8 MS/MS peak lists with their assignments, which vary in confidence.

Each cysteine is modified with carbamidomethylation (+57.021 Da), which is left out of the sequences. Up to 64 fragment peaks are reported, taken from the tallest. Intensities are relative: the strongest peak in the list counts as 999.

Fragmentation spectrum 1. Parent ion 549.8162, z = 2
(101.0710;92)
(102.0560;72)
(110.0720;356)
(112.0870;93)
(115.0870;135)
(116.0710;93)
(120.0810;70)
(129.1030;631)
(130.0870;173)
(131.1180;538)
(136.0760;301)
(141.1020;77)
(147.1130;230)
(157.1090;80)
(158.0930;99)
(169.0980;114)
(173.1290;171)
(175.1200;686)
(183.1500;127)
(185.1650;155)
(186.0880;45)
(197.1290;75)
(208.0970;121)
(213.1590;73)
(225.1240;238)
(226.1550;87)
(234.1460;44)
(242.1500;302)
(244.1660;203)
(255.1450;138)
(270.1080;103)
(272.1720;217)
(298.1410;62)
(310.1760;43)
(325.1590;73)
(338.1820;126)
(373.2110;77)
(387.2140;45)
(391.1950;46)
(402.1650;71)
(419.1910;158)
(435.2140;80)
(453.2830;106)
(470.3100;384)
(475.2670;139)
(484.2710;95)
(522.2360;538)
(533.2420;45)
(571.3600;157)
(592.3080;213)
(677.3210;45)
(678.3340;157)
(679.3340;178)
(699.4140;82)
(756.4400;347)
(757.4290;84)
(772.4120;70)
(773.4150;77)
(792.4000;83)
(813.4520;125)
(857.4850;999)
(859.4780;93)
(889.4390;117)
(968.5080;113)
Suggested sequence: LQTGQTPVVR
Confidence in the match: 0.99
Bonds covered: 6 of 9; Taxon: Neurospora crassa
Fragment assignments:
  857.4850 y8
  175.1200 y1
  470.3100 y4
  756.4400 y7
  242.1500 b2
  225.1240 b2-NH3
  571.3600 y5
  968.5080 y9-NH3
  453.2830 y4-NH3
  158.0930 y1-NH3
  484.2710 y9-H2O²⁺
  112.0870 imm(R-NH3)
  101.0710 imm(Q)
  699.4140 y6
  157.1090 y1-H2O

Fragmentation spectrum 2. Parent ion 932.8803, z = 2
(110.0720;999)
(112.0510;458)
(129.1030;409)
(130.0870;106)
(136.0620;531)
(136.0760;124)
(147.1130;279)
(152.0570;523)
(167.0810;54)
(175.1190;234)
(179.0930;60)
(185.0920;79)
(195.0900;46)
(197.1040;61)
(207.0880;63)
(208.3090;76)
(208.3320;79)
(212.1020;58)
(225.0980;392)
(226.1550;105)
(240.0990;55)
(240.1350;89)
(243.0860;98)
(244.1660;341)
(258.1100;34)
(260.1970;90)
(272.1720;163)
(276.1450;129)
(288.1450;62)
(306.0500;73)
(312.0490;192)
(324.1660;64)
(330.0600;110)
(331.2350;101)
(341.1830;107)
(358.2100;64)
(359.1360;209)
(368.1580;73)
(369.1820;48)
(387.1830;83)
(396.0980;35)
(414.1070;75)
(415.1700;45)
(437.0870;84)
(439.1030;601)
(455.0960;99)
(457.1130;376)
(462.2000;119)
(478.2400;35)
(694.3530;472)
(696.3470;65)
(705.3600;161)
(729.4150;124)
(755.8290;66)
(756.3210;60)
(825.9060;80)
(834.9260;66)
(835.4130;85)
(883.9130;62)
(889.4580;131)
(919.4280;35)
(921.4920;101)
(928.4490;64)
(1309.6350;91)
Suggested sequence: KEEGAEGST[Phospho]S[Phospho]PATEALK
Confidence in the match: 0.50
Alternative assignments: KEEGAEGS[Phospho]TS[Phospho]PATEALK 0.30; KEEGAEGS[Phospho]T[Phospho]SPATEALK 0.10
Taxon: Neurospora crassa
Fragment assignments (top candidate):
  129.1030 y1-H2O
  147.1130 y1
  729.4150 y7
  130.0870 y1-NH3
  331.2350 y3
  260.1970 y2
  240.1350 b2-H2O

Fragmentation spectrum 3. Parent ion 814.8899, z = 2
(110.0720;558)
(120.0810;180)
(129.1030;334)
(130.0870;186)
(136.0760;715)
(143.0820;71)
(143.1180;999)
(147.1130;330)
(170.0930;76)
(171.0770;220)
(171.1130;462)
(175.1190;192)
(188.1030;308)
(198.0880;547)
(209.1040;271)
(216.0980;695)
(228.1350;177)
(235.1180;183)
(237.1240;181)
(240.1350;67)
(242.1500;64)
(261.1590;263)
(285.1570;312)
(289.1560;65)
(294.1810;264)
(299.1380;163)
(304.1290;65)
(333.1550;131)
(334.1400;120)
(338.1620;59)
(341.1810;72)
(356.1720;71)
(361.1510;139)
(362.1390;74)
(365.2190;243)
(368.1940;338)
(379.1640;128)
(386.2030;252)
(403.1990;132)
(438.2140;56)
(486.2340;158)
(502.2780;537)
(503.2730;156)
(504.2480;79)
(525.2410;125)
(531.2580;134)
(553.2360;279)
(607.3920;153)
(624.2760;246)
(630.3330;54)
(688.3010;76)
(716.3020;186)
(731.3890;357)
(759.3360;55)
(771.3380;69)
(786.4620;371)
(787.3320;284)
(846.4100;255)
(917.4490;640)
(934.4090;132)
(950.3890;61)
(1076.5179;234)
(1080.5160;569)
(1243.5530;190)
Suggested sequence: GINTYYADTQHAFK
Confidence in the match: 0.99
Bonds covered: 12 of 13; Taxon: Neurospora crassa
Fragment assignments:
  143.1180 a2
  136.0760 imm(Y)
  216.0980 internal NT
  917.4490 y8
  1080.5160 y9
  110.0720 imm(H)
  198.0880 internal NT-H2O
  502.2780 y4
  171.1130 b2
  731.3890 y6
  368.1940 b4-H2O
  129.1030 y1-H2O
  147.1130 y1
  285.1570 b3
  188.1030 internal NT-CO
  209.1040 internal HA
  294.1810 y2
  846.4100 y7
  386.2030 b4
  624.2760 b11-NH3²⁺
  365.2190 y3
  130.0870 y1-NH3
  120.0810 imm(F)
  228.1350 internal IN
  361.1510 internal NTY-H2O
  531.2580 b5-H2O
  379.1640 internal NTY
  356.1720 internal HAF
  630.3330 y5

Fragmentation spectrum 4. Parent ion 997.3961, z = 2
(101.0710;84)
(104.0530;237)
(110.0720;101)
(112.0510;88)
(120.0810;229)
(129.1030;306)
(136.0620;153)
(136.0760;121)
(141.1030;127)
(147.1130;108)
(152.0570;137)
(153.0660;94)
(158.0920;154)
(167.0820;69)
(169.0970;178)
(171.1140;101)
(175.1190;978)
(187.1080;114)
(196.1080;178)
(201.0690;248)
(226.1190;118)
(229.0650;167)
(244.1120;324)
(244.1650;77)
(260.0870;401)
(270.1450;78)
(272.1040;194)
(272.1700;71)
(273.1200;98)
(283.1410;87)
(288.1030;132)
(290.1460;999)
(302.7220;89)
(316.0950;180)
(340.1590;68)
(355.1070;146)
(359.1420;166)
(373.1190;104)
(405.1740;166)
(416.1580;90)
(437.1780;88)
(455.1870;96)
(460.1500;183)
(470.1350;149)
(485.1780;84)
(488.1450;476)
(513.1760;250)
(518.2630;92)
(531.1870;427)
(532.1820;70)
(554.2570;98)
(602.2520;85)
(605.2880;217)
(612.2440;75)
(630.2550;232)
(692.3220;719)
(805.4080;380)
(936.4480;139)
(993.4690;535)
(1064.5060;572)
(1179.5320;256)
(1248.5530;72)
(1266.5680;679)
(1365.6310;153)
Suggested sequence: ASMS[Phospho]GDVSDAGMISSLDDR
Confidence in the match: 0.75
Alternative assignments: AS[Phospho]MSGDVSDAGMISSLDDR 0.20
Taxon: Neurospora crassa
Fragment assignments (top candidate):
  290.1460 y2
  175.1190 y1
  692.3220 y6
  1266.5680 y12
  1064.5060 y10
  993.4690 y9
  531.1870 b6-H3PO4
  805.4080 y7
  1179.5320 y11
  104.0530 imm(M)
  630.2550 b7-H3PO4
  605.2880 y5
  272.1040 b3-H2O
  169.0970 internal VS-H2O
  359.1420 b4-H3PO4
  405.1740 y3
  158.0920 y1-NH3
  1365.6310 y13
  936.4480 y8
  187.1080 internal VS
  273.1200 y2-NH3
  518.2630 y4
  416.1580 b5-H3PO4
  1248.5530 y12-H2O

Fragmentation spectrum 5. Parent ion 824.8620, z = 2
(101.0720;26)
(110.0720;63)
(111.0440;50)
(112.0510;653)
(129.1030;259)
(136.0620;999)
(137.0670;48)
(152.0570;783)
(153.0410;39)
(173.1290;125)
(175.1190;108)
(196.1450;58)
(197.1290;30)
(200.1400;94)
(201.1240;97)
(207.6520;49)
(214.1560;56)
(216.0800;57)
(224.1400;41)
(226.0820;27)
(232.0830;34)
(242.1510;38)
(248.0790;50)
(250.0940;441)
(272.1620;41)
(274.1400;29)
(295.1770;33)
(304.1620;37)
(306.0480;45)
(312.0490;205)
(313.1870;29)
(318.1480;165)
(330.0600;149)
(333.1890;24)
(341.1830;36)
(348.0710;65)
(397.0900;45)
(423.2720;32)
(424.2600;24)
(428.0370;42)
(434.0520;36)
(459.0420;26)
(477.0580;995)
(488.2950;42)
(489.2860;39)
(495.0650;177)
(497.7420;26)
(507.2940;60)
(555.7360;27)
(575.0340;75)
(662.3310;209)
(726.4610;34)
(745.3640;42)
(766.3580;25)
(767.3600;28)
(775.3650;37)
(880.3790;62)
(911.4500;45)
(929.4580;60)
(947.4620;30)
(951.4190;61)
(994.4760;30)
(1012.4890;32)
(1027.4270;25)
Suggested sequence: QIAKT[Phospho]PST[Phospho]PMTASR
Confidence in the match: 0.80
Alternative assignments: QIAKT[Phospho]PS[Phospho]TPMTASR 0.10
Taxon: Neurospora crassa
Fragment assignments (top candidate):
  662.3310 y6
  175.1190 y1
  929.4580 y9-H3PO4
  214.1560 a2
  745.3640 y7-H3PO4
  224.1400 b2-H2O
  242.1510 b2
  295.1770 b3-H2O
  423.2720 b4-H2O
  313.1870 b3
  555.7360 y10-H3PO4²⁺
  101.0720 a1
  1027.4270 y9
  333.1890 y3
  424.2600 b4-NH3

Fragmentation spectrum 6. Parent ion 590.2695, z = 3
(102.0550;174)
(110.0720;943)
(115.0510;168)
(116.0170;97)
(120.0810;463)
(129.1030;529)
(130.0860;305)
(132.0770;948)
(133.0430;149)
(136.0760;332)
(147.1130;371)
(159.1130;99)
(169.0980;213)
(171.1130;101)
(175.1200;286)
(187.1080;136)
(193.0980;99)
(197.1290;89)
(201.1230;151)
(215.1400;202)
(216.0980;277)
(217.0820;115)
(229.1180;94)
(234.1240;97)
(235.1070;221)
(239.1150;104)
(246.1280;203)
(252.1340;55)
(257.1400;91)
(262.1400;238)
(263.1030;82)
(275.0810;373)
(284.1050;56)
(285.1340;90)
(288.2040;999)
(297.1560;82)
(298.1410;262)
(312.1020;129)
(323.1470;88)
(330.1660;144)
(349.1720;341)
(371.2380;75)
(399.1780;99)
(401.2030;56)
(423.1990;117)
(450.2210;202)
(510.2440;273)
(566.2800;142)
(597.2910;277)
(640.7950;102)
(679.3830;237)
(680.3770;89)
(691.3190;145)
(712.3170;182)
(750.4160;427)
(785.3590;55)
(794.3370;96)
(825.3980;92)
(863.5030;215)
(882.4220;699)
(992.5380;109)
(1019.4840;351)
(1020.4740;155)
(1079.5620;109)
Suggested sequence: NCLTNFHGLDFTSDK
Confidence in the match: 0.99
Bonds covered: 12 of 14; Taxon: Neurospora crassa
Fragment assignments:
  110.0720 imm(H)
  882.4220 y8
  129.1030 y1-H2O
  120.0810 imm(F)
  275.0810 b2
  147.1130 y1
  1019.4840 y9
  349.1720 y3
  130.0860 y1-NH3
  597.2910 y5
  510.2440 y9²⁺
  262.1400 y2
  450.2210 y4
  712.3170 y6
  133.0430 imm(C(cam))
  691.3190 y12²⁺
  423.1990 internal HGLD
  640.7950 y11²⁺
  399.1780 internal NFH
  825.3980 y7

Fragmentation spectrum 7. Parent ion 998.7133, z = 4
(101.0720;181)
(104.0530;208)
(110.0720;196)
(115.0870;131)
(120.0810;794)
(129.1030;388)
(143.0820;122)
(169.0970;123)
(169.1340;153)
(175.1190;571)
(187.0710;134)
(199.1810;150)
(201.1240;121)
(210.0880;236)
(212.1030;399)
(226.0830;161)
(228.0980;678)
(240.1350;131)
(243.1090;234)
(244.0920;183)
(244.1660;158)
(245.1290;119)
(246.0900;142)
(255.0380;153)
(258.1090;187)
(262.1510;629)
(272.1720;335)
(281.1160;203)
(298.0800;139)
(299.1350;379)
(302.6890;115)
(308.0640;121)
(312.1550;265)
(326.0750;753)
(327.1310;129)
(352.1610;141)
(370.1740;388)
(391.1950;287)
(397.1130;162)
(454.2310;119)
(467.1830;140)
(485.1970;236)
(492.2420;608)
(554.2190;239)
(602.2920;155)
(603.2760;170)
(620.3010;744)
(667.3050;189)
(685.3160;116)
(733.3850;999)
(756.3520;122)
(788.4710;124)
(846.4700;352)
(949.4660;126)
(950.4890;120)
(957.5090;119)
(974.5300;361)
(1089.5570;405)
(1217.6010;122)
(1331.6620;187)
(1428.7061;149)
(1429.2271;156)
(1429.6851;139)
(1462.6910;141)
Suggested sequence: SS[Phospho]AAADSIANSNINTTHLDPVDAAIMNQDQIIQTESR
Confidence in the match: 0.60
Alternative assignments: S[Phospho]SAAADSIANSNINTTHLDPVDAAIMNQDQIIQTESR 0.40
Taxon: Neurospora crassa
Fragment assignments (top candidate):
  733.3850 y6
  326.0750 b3
  620.3010 y5
  228.0980 b3-H3PO4
  262.1510 y2
  492.2420 y4
  175.1190 y1
  1089.5570 y9
  370.1740 b5-H3PO4
  299.1350 b4-H3PO4
  974.5300 y8
  846.4700 y7
  391.1950 y3
  312.1550 internal DPV
  485.1970 b6-H3PO4
  243.1090 internal NQ
  104.0530 imm(M)
  110.0720 imm(H)
  258.1090 internal AAD
  1331.6620 y11
  244.0920 internal QD
  101.0720 imm(Q)
  603.2760 y5-NH3
  397.1130 b4
  602.2920 y5-H2O
  255.0380 b2
  246.0900 internal MN
  1462.6910 y12
  298.0800 a3
  187.0710 internal AD
  115.0870 internal AA-CO
  756.3520 b9-H3PO4
  143.0820 internal AA
  201.1240 internal SI
  308.0640 b3-H2O
  957.5090 y8-NH3
  454.2310 internal PVDAA
  685.3160 b8-H3PO4

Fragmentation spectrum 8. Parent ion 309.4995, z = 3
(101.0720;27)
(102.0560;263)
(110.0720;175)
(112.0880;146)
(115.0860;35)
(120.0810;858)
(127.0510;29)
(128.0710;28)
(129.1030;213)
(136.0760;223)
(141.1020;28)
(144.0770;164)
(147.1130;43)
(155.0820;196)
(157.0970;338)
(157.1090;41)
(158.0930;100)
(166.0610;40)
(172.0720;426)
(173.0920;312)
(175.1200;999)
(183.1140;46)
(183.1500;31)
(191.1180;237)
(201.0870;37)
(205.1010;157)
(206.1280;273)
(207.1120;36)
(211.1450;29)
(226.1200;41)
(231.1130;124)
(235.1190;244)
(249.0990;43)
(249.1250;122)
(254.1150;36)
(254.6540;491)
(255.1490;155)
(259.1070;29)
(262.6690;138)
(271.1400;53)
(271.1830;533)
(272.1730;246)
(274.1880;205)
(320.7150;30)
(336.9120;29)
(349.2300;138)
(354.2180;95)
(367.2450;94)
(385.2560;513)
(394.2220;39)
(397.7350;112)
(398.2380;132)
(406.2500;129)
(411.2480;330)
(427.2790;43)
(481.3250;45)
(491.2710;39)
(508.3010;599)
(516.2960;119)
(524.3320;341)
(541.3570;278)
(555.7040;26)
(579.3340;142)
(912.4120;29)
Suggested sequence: AEFAPHVR
Confidence in the match: 0.99
Bonds covered: 6 of 7; Taxon: Neurospora crassa
Fragment assignments:
  175.1200 y1
  120.0810 imm(F)
  508.3010 y4
  254.6540 y4²⁺
  411.2480 y3
  173.0920 a2
  206.1280 y3²⁺
  102.0560 imm(E)
  235.1190 internal PH
  274.1880 y2
  110.0720 imm(H)
  112.0880 imm(R-NH3)
  579.3340 y5
  158.0930 y1-NH3
  157.1090 y1-H2O
  491.2710 y4-NH3
  394.2220 y3-NH3
  201.0870 b2

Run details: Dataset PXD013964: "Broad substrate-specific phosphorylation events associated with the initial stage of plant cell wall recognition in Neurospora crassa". Sample source (organism): Neurospora crassa. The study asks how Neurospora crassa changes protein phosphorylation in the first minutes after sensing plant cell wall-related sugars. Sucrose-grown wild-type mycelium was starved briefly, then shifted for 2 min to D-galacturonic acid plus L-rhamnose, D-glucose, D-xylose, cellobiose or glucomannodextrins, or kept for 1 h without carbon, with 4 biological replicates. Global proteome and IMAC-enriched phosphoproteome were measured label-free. The proteins were cleaved with trypsin. Spectra from Q Exactive.